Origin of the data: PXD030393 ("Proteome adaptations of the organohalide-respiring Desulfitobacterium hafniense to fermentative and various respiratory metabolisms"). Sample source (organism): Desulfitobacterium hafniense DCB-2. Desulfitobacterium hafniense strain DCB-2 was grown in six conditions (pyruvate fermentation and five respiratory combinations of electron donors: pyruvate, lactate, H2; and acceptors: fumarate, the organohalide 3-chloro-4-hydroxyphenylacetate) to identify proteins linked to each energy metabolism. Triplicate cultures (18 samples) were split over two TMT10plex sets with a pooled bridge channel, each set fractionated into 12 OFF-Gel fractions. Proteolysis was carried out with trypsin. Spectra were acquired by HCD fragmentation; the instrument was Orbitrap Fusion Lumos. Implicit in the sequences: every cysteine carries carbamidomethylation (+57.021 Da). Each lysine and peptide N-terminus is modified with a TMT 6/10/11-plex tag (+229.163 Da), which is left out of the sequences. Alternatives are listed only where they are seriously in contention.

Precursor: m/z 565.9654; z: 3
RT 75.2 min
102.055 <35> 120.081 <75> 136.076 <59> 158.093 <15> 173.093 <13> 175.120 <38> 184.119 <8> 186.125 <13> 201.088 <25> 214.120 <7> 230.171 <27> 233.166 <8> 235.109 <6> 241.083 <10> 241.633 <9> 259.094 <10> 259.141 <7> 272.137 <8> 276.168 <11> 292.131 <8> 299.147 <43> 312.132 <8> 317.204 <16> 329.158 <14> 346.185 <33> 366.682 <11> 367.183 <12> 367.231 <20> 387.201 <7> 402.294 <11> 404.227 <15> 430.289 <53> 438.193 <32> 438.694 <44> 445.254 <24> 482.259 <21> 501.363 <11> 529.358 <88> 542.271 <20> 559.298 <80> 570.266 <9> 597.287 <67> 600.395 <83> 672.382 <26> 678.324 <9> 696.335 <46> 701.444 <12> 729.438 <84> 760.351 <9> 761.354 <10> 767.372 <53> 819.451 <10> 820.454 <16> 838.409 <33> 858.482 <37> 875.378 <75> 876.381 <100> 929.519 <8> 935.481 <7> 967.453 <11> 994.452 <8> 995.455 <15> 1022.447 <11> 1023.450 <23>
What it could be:
- SLVAEEAAEYQTR: firm, 99%
Mods: only the fixed ones
Chemical formula: C70[13C]4H119N18[15N]O26
Calculated mass: 1694.8678 Da
Error: +3.9 ppm
Share of listed intensity explained: 49%
Bonds covered: 11 of 12
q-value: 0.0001
Species: Desulfitobacterium hafniense
Observed mass: 1694.874 Da
Peak assignments: imm. E 102.055, imm. Y 136.076, y1-NH3 158.093, AE-CO internal 173.093, y1 175.120, AE internal 201.088, intact tag 230.171, EE-H2O internal 241.083, EE internal 259.094, y2-NH3 259.141, y2 276.168, YQ internal 292.131, b1 317.204, y3-NH3 387.201, a2 402.294, y3 404.227, b2 430.289, a3 501.363, b3 529.358, b4 600.395, y5-H2O 678.324, y5 696.335, a5 701.444, b5 729.438, y6 767.372, y7 838.409, b6 858.482, b7 929.519, y8 967.453
Looks chimeric with: HDDYDFINVGNR (3+, m/z 565.28): y3 346.185, y4 445.254, b2 482.259, y5 559.298, b3 597.287, y6 672.382, b4 760.351, y7 819.451, b5 875.378, b6 1022.447